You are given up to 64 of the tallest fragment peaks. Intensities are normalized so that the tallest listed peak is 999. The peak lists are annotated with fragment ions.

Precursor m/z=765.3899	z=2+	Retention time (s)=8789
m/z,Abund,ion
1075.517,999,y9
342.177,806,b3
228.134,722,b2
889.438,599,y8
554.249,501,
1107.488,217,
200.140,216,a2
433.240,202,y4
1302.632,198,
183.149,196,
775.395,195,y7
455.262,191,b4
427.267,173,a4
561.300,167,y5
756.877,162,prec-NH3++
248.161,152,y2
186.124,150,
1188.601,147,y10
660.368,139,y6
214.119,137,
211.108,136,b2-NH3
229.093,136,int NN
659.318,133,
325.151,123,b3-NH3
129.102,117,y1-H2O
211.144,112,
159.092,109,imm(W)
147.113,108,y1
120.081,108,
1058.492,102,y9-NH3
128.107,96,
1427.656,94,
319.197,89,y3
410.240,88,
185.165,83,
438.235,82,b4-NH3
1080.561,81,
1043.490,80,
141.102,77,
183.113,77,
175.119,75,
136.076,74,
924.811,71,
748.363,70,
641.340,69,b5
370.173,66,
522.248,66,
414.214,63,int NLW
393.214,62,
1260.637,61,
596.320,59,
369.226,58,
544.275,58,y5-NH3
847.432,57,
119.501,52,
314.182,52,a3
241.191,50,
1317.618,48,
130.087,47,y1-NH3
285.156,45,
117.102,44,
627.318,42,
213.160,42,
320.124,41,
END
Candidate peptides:
* LNNLWNDVQNATK	99%
Formula: C66H104N20O22 | Theoretical neutral mass: 1528.7634 Da | Precursor error: +1.2 ppm | Share of listed intensity explained: 64% | Bonds covered: 11 of 12 | Protein match: Short stop, isoform H (shot, A1Z9J3) | Position in protein: 7286-7298 | Protein's organism: Drosophila melanogaster | Observed mass: 1528.765 Da

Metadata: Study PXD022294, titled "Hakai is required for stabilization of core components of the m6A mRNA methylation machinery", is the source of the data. The sample was obtained from Drosophila melanogaster. The sample: strain: S2R+; material: cells; genotype: control knockdown (lacZ dsRNA). The peptides result from digestion with trypsin. Spectra were acquired by HCD fragmentation; the instrument was Q Exactive Plus.